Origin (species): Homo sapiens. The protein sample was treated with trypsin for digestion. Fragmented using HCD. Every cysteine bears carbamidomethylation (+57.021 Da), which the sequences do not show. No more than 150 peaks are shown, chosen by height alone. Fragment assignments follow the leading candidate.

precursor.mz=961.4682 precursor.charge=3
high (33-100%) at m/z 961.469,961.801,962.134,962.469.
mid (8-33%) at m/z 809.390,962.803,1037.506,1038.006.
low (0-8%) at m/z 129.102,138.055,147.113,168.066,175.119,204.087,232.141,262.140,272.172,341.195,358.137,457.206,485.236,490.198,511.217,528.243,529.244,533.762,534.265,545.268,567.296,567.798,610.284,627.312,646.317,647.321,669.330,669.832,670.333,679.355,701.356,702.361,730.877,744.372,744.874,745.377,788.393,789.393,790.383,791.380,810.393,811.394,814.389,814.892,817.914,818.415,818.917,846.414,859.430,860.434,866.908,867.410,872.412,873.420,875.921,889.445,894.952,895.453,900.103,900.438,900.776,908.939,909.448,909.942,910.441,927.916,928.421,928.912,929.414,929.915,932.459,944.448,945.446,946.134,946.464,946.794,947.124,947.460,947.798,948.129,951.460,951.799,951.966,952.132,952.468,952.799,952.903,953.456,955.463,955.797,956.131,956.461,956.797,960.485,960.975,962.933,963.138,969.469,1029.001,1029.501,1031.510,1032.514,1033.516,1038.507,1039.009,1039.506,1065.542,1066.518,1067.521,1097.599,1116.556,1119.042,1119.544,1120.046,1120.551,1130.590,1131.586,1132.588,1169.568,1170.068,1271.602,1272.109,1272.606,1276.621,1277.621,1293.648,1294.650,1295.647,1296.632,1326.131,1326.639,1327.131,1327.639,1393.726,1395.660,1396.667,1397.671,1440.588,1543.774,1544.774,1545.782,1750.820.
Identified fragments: 175.119 -> y1 | 232.141 -> y2 | 545.268 -> y5 | 646.317 -> y6 | 872.412 -> y8 | 969.469 -> y9 | 485.236 -> y9++ | 1066.518 -> y10 | 533.762 -> y10++ | 1395.660 -> y13 | 953.456 -> y17++ | 1037.506 -> y19++ | 1271.602 -> y23++ | 900.103 -> y24+++ | 932.459 -> y25+++ | 341.195 -> b3 | 809.390 -> b7 | 567.296 -> b10++ | 744.372 -> b13++ | 908.939 -> b16++ | 1119.042 -> b20++ | 1169.568 -> b21++ | 1326.131 -> b24++ | 528.243 -> y5-NH3 | 951.460 -> y9-H2O | 944.448 -> y17-H2O++ | 1029.001 -> y19-NH3++ | 791.380 -> b7-H2O | 1116.556 -> b10-NH3 | 955.463 -> precursor-H2O+++ | 955.797 -> precursor-NH3+++ | 961.469 -> precursor+++ | 679.355 -> PARPQE internal | 529.244 -> y5-NH3 M+1 | 534.265 -> y10++ M+1 | 567.798 -> b10++ M+1 | 647.321 -> y6 M+1 | 744.874 -> b13++ M+1 | 745.377 -> b13++ M+2 | 810.393 -> b7 M+1 | 811.394 -> b7 M+2 | 900.438 -> y24+++ M+1 | 900.776 -> y24+++ M+2 | 909.448 -> b16++ M+1 | 909.942 -> b16++ M+2 | 910.441 -> b16++ M+3 | 956.131 -> precursor-NH3+++ M+1 | 956.461 -> precursor-NH3+++ M+2 | 956.797 -> precursor-NH3+++ M+3 | 961.801 -> precursor+++ M+1 | 962.134 -> precursor+++ M+2 | 962.469 -> precursor+++ M+3 | 1029.501 -> y19-NH3++ M+1 | 1038.006 -> y19++ M+1 | 1038.507 -> y19++ M+2 | 1039.009 -> y19++ M+3 | 1067.521 -> y10 M+1 | 1119.544 -> b20++ M+1 | 1120.046 -> b20++ M+2 | 1120.551 -> b20++ M+3 | 1170.068 -> b21++ M+1 | 1272.109 -> y23++ M+1 | 1272.606 -> y23++ M+2 | 1326.639 -> b24++ M+1 | 1327.131 -> b24++ M+2 | 1327.639 -> b24++ M+3 | 1396.667 -> y13 M+1 | 1397.671 -> y13 M+2
Peptide: SPRPQQDPARPQEPTMPPPETPSEGR
Match probability: 90%
Mods: none
Molecular formula: C121H192N38O42S
Calculated mass: 2881.3777 Da
Error: +1.8 ppm
Intensity explained: 84%
Bonds covered: 14 of 25
Source protein: Protein PML (PML, P29590)
Order taken from the database: P4-D7, P8-A9, P11-E13, P14-M16, P19-E20, P22-E24